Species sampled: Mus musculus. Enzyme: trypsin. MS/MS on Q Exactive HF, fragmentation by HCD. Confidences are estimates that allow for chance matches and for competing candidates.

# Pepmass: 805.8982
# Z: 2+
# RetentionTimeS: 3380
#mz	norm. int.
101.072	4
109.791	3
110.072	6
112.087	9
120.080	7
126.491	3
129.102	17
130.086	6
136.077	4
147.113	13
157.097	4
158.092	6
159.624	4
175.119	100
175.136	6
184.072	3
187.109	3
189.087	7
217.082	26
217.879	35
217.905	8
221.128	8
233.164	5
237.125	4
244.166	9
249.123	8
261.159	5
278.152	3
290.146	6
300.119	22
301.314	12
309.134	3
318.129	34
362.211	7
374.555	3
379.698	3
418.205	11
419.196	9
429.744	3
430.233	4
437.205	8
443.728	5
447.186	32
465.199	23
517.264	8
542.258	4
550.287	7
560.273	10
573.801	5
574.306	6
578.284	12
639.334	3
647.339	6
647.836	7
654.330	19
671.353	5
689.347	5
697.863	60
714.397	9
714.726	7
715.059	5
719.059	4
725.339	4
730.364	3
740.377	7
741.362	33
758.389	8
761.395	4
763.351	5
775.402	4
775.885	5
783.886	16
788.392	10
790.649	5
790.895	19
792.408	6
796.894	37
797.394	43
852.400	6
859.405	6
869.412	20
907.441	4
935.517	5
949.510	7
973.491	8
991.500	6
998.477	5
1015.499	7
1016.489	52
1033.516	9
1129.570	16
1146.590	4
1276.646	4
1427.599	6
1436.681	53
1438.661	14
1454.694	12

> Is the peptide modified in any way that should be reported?
Modifications to report: none.

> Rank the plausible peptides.
SETFIFQSPRQDR
Certainty: secure
Competing matches: none

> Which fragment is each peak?
m/z 175.12: y1
m/z 290.15: y2
m/z 418.21: y3
m/z 574.31: y4
m/z 671.35: y5
m/z 758.39: y6
m/z 379.70: y6++
m/z 443.73: y7++
m/z 1033.52: y8
m/z 517.26: y8++
m/z 573.80: y9++
m/z 647.34: y10++
m/z 697.86: y11++
m/z 217.08: b2
m/z 318.13: b3
m/z 465.20: b4
m/z 578.28: b5
m/z 1436.68: b12
m/z 158.09: y1-NH3
m/z 654.33: y5-NH3
m/z 740.38: y6-H2O
m/z 741.36: y6-NH3
m/z 1015.50: y8-H2O
m/z 1016.49: y8-NH3
m/z 1129.57: y9-NH3
m/z 1276.65: y10-NH3
m/z 689.35: y11-NH3++
m/z 300.12: b3-H2O
m/z 447.19: b4-H2O
m/z 560.27: b5-H2O
m/z 189.09: a2
m/z 437.21: a4
m/z 550.29: a5
m/z 796.89: p-H2O++
m/z 797.39: p-NH3++
m/z 221.13: internal-TF-CO
m/z 233.16: internal-FI-CO
m/z 249.12: internal-TF
m/z 261.16: internal-FI
m/z 101.07: imm(Q)
m/z 112.09: imm(R-NH3)
m/z 120.08: imm(F)
m/z 647.84: y10++ iso1

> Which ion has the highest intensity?
m/z 175.119 corresponds to y1, i.e. the last residue (R), charge 1+.